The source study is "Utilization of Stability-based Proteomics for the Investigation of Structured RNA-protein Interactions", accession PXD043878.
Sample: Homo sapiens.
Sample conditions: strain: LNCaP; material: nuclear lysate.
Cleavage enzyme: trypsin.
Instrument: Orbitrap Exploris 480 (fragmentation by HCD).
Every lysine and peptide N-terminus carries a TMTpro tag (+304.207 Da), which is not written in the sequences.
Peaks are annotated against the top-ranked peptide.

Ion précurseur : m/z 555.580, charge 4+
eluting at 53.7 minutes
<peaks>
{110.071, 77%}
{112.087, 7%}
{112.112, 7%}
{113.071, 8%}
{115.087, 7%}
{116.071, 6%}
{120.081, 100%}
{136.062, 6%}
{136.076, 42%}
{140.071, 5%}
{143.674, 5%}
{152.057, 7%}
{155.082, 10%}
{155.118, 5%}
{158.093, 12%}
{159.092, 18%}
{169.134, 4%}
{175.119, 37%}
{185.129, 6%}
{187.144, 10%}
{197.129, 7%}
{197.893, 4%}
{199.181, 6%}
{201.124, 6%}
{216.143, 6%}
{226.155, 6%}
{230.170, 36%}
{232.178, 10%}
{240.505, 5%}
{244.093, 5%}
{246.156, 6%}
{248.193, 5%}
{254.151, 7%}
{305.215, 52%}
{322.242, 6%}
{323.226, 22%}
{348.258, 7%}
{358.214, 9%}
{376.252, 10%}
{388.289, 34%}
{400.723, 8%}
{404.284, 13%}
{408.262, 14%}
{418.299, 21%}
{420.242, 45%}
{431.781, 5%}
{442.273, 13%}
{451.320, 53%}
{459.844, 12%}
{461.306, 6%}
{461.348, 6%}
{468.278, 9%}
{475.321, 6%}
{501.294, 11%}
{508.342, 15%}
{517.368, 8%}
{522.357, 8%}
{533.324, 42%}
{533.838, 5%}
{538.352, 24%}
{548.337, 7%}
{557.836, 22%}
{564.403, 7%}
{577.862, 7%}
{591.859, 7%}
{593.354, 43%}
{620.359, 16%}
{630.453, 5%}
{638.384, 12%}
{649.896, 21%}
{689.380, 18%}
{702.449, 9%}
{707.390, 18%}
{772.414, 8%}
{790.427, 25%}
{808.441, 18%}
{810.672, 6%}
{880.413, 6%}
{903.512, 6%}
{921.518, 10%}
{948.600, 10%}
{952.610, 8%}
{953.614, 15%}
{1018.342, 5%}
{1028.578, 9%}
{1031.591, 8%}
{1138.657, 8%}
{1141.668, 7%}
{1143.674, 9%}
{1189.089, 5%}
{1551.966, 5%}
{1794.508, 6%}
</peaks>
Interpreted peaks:
175.119	y1
246.156	y2
408.262	y4²⁺
501.294	y6²⁺
557.836	y7²⁺
593.354	y8²⁺
649.896	y9²⁺
420.242	b1
533.324	b2
620.359	b3
707.390	b4
808.441	b5
921.518	b6
158.093	y1-NH3
689.380	b4-H2O
790.427	b5-H2O
903.512	b6-H2O
110.071	immonium H
112.087	immonium R-NH3
305.215	intact tag
Likeliest peptide: DISSTLIALADKHAR (prob. 99%)
Molecular formula: C85[13C]14H169N23[15N]4O29
Theoretical neutral mass: 2218.2931 Da
Matched intensity: 38%
Neutral mass: 2218.291 Da
Order not fixed by the main ion series: A10-D11, K12-H13